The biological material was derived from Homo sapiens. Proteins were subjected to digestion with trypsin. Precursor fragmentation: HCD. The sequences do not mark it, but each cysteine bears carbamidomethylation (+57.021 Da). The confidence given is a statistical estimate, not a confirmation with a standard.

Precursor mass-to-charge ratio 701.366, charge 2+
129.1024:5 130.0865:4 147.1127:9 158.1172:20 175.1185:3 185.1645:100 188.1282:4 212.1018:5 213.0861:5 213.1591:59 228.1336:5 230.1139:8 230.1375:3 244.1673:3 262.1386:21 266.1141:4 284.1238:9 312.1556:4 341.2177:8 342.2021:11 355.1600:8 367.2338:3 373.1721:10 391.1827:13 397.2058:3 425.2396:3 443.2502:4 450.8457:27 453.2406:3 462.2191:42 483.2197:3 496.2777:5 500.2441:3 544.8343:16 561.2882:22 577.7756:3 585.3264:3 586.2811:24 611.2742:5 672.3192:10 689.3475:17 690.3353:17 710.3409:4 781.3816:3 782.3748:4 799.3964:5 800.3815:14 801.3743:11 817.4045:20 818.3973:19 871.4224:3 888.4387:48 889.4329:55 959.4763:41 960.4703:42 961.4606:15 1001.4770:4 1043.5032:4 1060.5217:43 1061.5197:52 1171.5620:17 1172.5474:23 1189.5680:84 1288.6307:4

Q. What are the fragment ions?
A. y1-H2O = 129.1024; y1-NH3 = 130.0865; y1 = 147.1127; a2 = 185.1645; b2 = 213.1591; internal QV = 228.1336; y2 = 262.1386; b3 = 342.2021; y3-H2O = 373.1721; y3 = 391.1827; b4-H2O = 425.2396; b4 = 443.2502; y4 = 462.2191; b5-H2O = 496.2777; y5 = 561.2882; b6 = 585.3264; y11-H2O^2 = 586.2811; y6-NH3 = 672.3192; y6 = 689.3475; y7-H2O = 799.3964; y7-NH3 = 800.3815; y7 = 817.4045; y8-NH3 = 871.4224; y8 = 888.4387; y9 = 959.4763; y10-NH3 = 1043.5032; y10 = 1060.5217; y10 M+1 = 1061.5197; y11-H2O = 1171.5620; y11-NH3 = 1172.5474; y11 = 1189.5680; y12 = 1288.6307

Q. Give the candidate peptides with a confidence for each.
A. LVQ[Deamidated]TAAQQVAEDK [0.99]